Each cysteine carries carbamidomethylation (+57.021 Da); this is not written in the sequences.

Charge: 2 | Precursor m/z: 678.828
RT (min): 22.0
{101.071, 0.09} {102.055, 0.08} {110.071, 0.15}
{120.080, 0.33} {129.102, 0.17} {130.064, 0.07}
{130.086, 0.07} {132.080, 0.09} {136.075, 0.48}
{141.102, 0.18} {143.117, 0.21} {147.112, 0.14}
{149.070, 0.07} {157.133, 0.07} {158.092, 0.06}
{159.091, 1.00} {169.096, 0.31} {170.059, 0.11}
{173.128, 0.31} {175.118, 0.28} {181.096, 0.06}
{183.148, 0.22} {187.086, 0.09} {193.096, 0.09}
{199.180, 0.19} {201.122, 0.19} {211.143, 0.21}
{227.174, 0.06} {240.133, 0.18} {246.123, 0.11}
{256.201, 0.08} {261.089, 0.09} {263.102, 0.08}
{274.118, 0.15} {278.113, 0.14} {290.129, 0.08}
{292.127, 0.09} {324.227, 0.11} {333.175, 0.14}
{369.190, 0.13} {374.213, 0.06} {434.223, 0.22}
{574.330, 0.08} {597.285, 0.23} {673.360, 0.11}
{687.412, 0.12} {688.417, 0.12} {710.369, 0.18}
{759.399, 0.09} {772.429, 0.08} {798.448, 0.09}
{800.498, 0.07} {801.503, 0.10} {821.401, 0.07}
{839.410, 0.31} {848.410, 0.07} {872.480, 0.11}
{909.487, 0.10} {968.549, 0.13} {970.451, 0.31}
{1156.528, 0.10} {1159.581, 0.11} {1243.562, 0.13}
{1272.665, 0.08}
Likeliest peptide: ISWMEIYTGEK
Estimated probability: 0.99
Formula: C62H93N13O19S
Explained intensity: 47%
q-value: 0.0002
Stretches of unproven order: G9-E10
Peak labels:
ion	m/z
Imm-E	102.055
y1-H2O	129.102
y1-NH3	130.086
Imm-Y	136.075
y1	147.112
Imm-W	159.091
a2	173.128
b2	201.122
int(SW-CO)	246.123
int(ME)	261.089
int(SW)	274.118
y3	333.175
b3-H2O	369.190
y4	434.223
y5	597.285
y6	710.369
y7-H2O	821.401
y7	839.410
y8	970.451
y9	1156.528
y10	1243.562

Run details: Proteins were digested with trypsin. Note that the data were acquired on Q Exactive HF with HCD fragmentation.